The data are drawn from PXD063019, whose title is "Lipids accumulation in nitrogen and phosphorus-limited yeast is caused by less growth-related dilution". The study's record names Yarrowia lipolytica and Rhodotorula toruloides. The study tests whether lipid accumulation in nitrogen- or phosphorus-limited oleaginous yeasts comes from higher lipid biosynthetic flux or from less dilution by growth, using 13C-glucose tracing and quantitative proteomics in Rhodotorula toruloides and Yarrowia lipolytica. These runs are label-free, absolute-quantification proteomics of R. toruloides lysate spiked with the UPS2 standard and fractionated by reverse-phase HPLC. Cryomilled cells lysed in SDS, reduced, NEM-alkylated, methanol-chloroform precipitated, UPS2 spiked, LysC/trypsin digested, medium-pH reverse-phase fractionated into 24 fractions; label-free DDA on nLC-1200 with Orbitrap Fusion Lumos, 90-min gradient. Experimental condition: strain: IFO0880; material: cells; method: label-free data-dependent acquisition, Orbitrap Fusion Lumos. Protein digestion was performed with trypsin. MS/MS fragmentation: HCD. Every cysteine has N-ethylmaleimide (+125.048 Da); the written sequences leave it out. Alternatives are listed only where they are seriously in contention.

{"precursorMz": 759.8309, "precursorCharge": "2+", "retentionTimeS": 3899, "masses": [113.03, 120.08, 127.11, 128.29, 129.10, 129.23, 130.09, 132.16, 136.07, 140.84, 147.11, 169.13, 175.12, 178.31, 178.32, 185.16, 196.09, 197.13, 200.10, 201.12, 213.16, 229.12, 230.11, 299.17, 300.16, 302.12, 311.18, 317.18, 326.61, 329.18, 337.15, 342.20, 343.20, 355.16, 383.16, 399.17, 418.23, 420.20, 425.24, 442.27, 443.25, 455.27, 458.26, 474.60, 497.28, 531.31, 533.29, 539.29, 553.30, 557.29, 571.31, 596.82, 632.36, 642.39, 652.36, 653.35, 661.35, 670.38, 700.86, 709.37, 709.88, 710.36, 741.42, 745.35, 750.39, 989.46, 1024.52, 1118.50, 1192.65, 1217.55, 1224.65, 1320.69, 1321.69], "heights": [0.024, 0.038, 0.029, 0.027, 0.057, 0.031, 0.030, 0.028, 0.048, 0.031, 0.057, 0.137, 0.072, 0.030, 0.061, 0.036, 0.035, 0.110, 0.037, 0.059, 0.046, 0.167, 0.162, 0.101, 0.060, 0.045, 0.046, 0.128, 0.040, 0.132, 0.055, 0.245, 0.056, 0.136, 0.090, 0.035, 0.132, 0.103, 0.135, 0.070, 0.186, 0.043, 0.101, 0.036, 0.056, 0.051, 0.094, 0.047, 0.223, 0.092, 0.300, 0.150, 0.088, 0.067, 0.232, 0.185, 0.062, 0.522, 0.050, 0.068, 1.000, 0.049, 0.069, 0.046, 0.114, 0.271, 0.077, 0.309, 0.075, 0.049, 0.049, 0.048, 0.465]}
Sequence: EDGVECEVINMR
Match probability: 0.90
Competing matches: none
Mods: only the fixed ones
Theoretical neutral mass: 1517.6490 Da
Precursor error: -1.2 ppm
Intensity explained: 13%
Cleavages seen: 7 of 11
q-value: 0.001
Observed mass: 1517.647 Da
Order not fixed by the main ion series: E1-G3, C6-E7, N10-M11
Fragment annotation:
175.12 → y1
383.16 → b4-H2O
420.20 → y3
533.29 → y4
632.36 → y5
989.46 → y7
1118.50 → y8
1217.55 → y9